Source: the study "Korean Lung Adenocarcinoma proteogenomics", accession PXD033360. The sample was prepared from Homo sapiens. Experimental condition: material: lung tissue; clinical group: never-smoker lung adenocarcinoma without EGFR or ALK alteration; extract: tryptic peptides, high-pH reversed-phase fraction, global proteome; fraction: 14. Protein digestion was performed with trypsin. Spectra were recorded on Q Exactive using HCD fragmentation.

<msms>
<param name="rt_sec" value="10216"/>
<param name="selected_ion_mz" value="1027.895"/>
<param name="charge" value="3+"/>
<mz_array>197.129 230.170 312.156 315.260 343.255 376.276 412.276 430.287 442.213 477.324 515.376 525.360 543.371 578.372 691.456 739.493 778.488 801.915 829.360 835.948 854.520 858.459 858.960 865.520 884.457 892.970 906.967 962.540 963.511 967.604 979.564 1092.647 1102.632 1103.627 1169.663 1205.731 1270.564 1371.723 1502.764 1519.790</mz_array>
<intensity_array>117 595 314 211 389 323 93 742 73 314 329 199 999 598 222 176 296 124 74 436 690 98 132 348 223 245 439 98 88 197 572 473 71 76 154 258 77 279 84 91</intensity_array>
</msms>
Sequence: (tmt)-ISIPVDISDSDMM(ox)LNIINSSITTK(tmt), 80%; alternatively (tmt)-ISIPVDISDSDM(ox)MLNIINSSITTK(tmt), 10%
From protein: T-complex protein 1 subunit gamma (CCT3, P49368); Residues: 140-163; Taxon: Homo sapiens; Precursor neutral mass: 3080.663 Da
Peak labels, taking the likeliest candidate: 376.276 -> y1, 477.324 -> y2, 578.372 -> y3, 691.456 -> y4, 778.488 -> y5, 865.520 -> y6, 979.564 -> y7, 1092.647 -> y8, 1205.731 -> y9, 343.255 -> b1, 430.287 -> b2, 543.371 -> b3, 739.493 -> b5, 854.520 -> b6, 967.604 -> b7, 1169.663 -> b9, 1371.723 -> b11, 1502.764 -> b12, 962.540 -> y7-NH3, 412.276 -> b2-H2O, 525.360 -> b3-H2O, 315.260 -> a1, 515.376 -> a3, 197.129 -> int(PV), 312.156 -> int(PVD), 230.170 -> whole tag